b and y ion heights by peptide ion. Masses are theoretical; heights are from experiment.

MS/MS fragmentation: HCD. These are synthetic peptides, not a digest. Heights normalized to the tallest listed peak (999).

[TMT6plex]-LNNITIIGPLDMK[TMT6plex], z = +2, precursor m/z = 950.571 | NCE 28
343.254	200	b1
376.276	210	y1
457.297	120	b2
507.316	999	y2
571.340	190	b3
622.343	130	y3
684.424	430	b4
785.472	310	b5
832.480	290	y5
889.501	969	y6
898.556	619	b6
1002.586	529	y7
1011.640	759	b7
1068.661	230	b8
1115.670	160	y8
1216.717	370	y9
1329.801	70	y10
1393.825	370	b11
1443.844	60	y11
1557.887	100	y12

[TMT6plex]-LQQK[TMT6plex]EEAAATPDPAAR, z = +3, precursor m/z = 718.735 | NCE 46
175.119	280	y1
246.156	30	y2
317.193	20	y3
343.254	110	b1
414.246	999	y4
471.313	90	b2
478.818	30	b4²⁺
543.340	50	b5²⁺
599.371	50	b3
607.861	140	b6²⁺
626.326	10	y6
643.379	130	b7²⁺
678.898	80	b8²⁺
714.417	40	b9²⁺
869.448	10	y9
940.485	10	y10

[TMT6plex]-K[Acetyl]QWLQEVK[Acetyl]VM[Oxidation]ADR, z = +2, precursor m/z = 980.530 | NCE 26
175.119	999	y1
290.146	50	y2
361.183	100	y3
400.276	929	b1
508.218	180	y4
528.334	579	b2
607.287	150	y5
677.390	100	b8²⁺
714.414	340	b3
726.924	50	b9²⁺
777.392	230	y6
827.498	430	b4
876.461	210	y7
955.556	310	b5
1005.503	160	y8
1084.599	290	b6
1133.562	220	y9
1183.667	280	b7
1246.646	140	y10
1353.773	210	b8
1432.725	130	y11
1452.841	180	b9
1560.784	170	y12
1785.941	140	b12

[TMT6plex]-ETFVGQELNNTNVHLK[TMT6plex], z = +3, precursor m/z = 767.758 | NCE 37
313.713	430	y3²⁺
359.213	160	b1
363.247	70	y4²⁺
376.276	939	y1
420.269	40	y5²⁺
460.260	170	b2
470.793	70	y6²⁺
489.360	999	y2
527.814	30	y7²⁺
584.835	50	y8²⁺
607.329	559	b3
626.419	909	y3
641.377	30	y9²⁺
706.397	839	b4
725.487	220	y4
763.419	350	b5
798.439	30	y12²⁺
839.530	200	y5
891.477	480	b6
906.958	20	b14²⁺
940.578	120	y6
963.500	10	b15²⁺
1020.520	669	b7
1054.621	80	y7
1133.604	230	b8
1168.664	80	y8
1247.647	120	b9
1281.748	20	y9
1361.690	50	b10
1410.790	10	y10
1576.781	30	b12
1675.849	20	b13

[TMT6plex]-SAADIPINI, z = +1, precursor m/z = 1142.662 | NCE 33
246.145	40	y2
317.202	40	b1
388.239	60	b2
456.282	40	y4
459.276	60	b3
574.303	999	b4
687.387	280	b5
784.440	30	b6
897.524	20	b7

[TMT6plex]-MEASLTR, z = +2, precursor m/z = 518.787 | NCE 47
175.119	999	y1
276.167	100	y2
361.211	250	b1
389.251	50	y3
476.283	50	y4
490.253	470	b2
547.320	250	y5
561.290	480	b3
648.322	649	b4
676.362	90	y6
761.406	60	b5

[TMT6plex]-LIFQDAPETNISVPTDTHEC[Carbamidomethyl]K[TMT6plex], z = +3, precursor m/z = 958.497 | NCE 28
343.254	50	b1
376.276	50	y1
401.708	70	y4²⁺
452.231	80	y5²⁺
456.338	90	b2
509.745	40	y6²⁺
536.306	110	y2
560.269	20	y7²⁺
603.407	60	b3
608.795	829	y8²⁺
658.329	120	y9²⁺
665.349	120	y3
701.845	80	y10²⁺
731.465	70	b4
758.387	30	y11²⁺
802.408	70	y4
846.492	240	b5
865.933	20	y13²⁺
903.456	90	y5
917.529	879	b6
978.980	50	y15²⁺
1014.499	50	y16²⁺
1018.482	30	y6
1119.530	50	y7
1143.625	130	b8
1169.592	20	b19²⁺
1216.583	999	y8
1244.672	60	b9
1315.651	50	y9
1358.715	110	b10
1402.683	160	y10
1471.799	40	b11
1558.831	50	b12
1657.900	50	b13

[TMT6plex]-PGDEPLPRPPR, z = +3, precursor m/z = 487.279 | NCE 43
175.119	370	y1
272.172	60	y2
311.693	200	y5²⁺
368.235	50	y6²⁺
369.224	470	y3
384.244	100	b2
416.761	819	y7²⁺
499.271	999	b3
538.796	10	y9²⁺
546.306	20	b8²⁺
567.307	30	y10²⁺
622.378	140	y5
628.314	779	b4
725.367	30	b5
735.462	20	y6
832.515	60	y7
838.451	30	b6
1133.606	10	y10

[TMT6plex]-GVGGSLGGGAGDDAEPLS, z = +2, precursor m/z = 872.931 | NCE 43
219.134	340	y2
287.192	400	b1
316.187	549	y3
386.260	410	b2
443.282	240	b3
500.303	380	b4
587.335	999	b5
700.419	490	b6
757.441	410	b7
814.462	340	b8
871.484	460	b9
942.521	200	b10
999.542	60	b11
1114.569	160	b12
1229.596	430	b13
1300.633	60	b14
1429.676	60	b15

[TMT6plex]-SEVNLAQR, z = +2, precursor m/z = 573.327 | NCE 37
175.119	709	y1
303.178	60	y2
317.202	120	b1
374.215	80	y3
446.245	360	b2
487.299	70	y4
545.313	270	b3
601.342	120	y5
659.356	999	b4
700.410	270	y6
772.440	599	b5
829.453	160	y7
843.477	529	b6
971.536	240	b7

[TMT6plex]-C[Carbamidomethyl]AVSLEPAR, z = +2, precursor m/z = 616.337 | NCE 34
175.119	539	y1
343.209	999	y3
390.201	260	b1
461.238	190	b2
472.251	30	y4
560.306	240	b3
585.336	40	y5
647.338	220	b4
672.367	130	y6
760.422	170	b5
771.436	80	y7
842.473	120	y8
889.465	539	b6
986.518	20	b7
1057.555	70	b8

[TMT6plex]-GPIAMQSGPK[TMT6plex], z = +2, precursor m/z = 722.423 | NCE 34
287.192	929	b1
373.224	20	y5²⁺
376.276	210	y1
384.244	130	b2
473.328	879	y2
497.328	679	b3
530.350	809	y3
568.366	999	b4
579.331	170	y9²⁺
617.382	879	y4
699.406	639	b5
745.441	460	y5
827.465	480	b6
876.481	509	y6
914.497	260	b7
947.518	440	y7
971.518	280	b8
1060.602	60	y8
1157.655	280	y9